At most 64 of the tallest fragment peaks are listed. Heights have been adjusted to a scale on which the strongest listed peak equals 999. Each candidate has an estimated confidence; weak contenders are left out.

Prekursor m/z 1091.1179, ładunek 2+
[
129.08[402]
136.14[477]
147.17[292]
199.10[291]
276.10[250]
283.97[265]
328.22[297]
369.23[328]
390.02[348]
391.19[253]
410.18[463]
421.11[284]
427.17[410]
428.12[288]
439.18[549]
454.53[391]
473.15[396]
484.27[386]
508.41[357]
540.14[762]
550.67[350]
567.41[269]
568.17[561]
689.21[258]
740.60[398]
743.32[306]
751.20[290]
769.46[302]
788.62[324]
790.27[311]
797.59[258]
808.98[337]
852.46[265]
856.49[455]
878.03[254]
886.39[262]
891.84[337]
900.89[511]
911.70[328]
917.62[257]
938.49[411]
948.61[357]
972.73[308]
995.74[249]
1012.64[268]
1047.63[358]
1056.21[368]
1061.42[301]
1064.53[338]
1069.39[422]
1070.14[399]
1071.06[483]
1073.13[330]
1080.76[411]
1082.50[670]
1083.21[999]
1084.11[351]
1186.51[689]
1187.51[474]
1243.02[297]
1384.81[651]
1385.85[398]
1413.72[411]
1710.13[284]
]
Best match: IVRDVTIPETITIQELANR
Probability: 90%
Competing matches: none close
PTMs: none
Molecular formula: C95H165N27O31
Calculated monoisotopic mass: 2180.2165 Da
Precursor mass error: +2.2 ppm
Explained intensity: 14%
Taxon: Methylorubrum extorquens
Neutral mass: 2180.221 Da
Stretches of unproven order: I1-R3, V5-I7, P8-E15, A17-R19
Explained peaks: y4 = 473.15; y12 = 1384.81; b3 +IVR = 369.23; b4 +D = 484.27; b7 +VTI = 797.59; b16²⁺ = 911.70; p-H2O²⁺ = 1082.50; y12+i = 1385.85

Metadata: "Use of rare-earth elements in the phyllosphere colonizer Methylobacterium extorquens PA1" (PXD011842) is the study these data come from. This one is from Methylorubrum extorquens PA1. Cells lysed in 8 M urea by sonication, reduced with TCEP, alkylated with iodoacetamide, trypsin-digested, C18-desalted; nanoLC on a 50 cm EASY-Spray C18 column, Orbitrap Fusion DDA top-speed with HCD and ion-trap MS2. Sample conditions: strain: PA1; material: bacterial cells. Proteolysis was carried out with trypsin. Setup: Orbitrap Fusion, HCD. Fragment masses are of low resolution, good to about 0.5 m/z.